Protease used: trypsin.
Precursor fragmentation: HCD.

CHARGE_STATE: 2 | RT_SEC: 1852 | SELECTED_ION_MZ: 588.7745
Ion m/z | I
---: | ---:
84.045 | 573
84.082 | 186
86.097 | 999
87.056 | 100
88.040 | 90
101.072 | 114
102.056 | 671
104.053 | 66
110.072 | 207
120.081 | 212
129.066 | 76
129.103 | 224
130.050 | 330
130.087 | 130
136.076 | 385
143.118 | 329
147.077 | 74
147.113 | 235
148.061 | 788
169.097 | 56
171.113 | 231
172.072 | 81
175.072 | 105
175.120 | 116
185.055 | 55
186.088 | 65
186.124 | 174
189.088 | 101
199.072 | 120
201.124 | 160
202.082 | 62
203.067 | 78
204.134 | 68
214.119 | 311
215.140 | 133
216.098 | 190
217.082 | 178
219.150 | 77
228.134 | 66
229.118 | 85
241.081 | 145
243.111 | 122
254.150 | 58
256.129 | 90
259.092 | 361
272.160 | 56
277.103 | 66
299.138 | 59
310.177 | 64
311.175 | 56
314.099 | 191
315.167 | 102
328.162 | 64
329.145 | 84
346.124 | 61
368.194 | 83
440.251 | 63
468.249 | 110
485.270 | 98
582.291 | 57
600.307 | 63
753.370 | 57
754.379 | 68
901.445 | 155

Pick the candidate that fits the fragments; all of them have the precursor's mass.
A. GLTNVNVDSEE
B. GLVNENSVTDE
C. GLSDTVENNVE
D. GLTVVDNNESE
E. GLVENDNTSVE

A fits best. Compare the matched b and y ions: 5 for A, 2 for B, 2 for C, 3 for D and 2 for E.

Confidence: 0.99
Fragment annotation: 84.045 -> immonium E-H2O, 86.097 -> immonium L/I, 87.056 -> immonium N, 88.040 -> immonium D, 102.056 -> immonium E, 130.050 -> y1-H2O, 143.118 -> a2, 148.061 -> y1, 171.113 -> b2, 254.150 -> b3-H2O, 259.092 -> y2-H2O, 272.160 -> b3, 277.103 -> y2, 315.167 -> internal-TNV, 328.162 -> internal-NVN, 329.145 -> internal-NVD, 346.124 -> y3-H2O, 368.194 -> b4-H2O, 468.249 -> b5-NH3, 485.270 -> b5, 582.291 -> b6-NH3